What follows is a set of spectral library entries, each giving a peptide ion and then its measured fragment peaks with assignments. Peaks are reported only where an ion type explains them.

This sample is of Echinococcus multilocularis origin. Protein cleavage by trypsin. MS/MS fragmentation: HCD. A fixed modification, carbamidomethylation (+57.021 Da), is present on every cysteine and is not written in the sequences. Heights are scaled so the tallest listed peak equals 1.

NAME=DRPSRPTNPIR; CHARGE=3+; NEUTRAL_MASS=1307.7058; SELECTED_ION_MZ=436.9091
m/z  Relative  annotation
398.567  1.00  y10^3
519.295  0.92  y9^2
175.119  0.73  y1
462.736  0.51  b8^2
255.109  0.33  b2-17
385.254  0.24  y3
697.398  0.21  y6
430.906  0.16  prec-18^3
567.810  0.16  b10^2
306.665  0.16  b5^2
112.087  0.14  imm R-17
595.298  0.12  b5-17
499.298  0.12  y4
Probability correct: 0.99

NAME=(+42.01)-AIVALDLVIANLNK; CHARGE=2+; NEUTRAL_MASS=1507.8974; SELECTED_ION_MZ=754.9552
m/z  Relative  annotation
326.207  1.00  b3
227.139  0.86  b2
397.244  0.73  b4
559.319  0.27  y5
672.403  0.26  y6
488.282  0.25  y4
510.328  0.22  b5
261.155  0.21  y2
999.582  0.17  y9
771.471  0.16  y7
625.355  0.16  b6
399.222  0.14  VALD internal
129.102  0.14  y1-18
298.211  0.13  a3
1112.660  0.12  y10
299.171  0.10  IAN internal
228.135  0.10  NL internal
884.554  0.10  y8
1183.703  0.10  y11
374.240  0.09  y3
738.439  0.08  b7
328.185  0.08  DLV internal
213.159  0.07  IV internal
300.154  0.07  ALD internal
171.113  0.06  VA internal
185.165  0.06  IV-28 internal
471.254  0.05  y4-17
441.272  0.05  LDLV internal
147.113  0.05  y1
186.087  0.05  AN internal
284.197  0.05  IVA internal
244.128  0.05  y2-17
229.117  0.05  LD internal
Probability correct: 0.99

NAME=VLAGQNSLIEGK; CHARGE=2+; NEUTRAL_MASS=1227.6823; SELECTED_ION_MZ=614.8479
m/z  Relative  annotation
185.165  1.00  a2
86.097  0.74  imm L/I
213.160  0.57  b2
1016.532  0.34  y10
204.134  0.29  y2
315.165  0.21  y3-18
945.494  0.21  y9
333.175  0.20  y3
446.259  0.18  y4
129.102  0.17  y1-18
760.418  0.15  y7
101.071  0.10  imm Q
157.133  0.08  LA-28 internal
102.055  0.07  imm E
147.113  0.07  y1
130.086  0.07  y1-17
559.342  0.07  y5
185.127  0.05  LA internal
129.066  0.05  AG internal
428.250  0.04  y4-18
284.200  0.04  b3
Probability correct: 0.99

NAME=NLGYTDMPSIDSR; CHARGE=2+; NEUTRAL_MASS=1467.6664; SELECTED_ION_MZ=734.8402
m/z  Relative  annotation
200.139  1.00  a2
228.134  0.81  b2
674.347  0.77  y6
262.151  0.75  y2
805.388  0.61  y7
1241.545  0.50  y11
1021.460  0.45  y9
136.076  0.39  imm Y
285.155  0.39  b3
920.411  0.27  y8
1184.524  0.15  y10
211.108  0.14  b2-17
175.118  0.10  y1
193.097  0.09  GY-28 internal
268.129  0.07  b3-17
657.323  0.06  y6-17
377.176  0.06  y3
221.092  0.06  GY internal
158.092  0.05  y1-17
577.293  0.05  y5
Probability correct: 0.99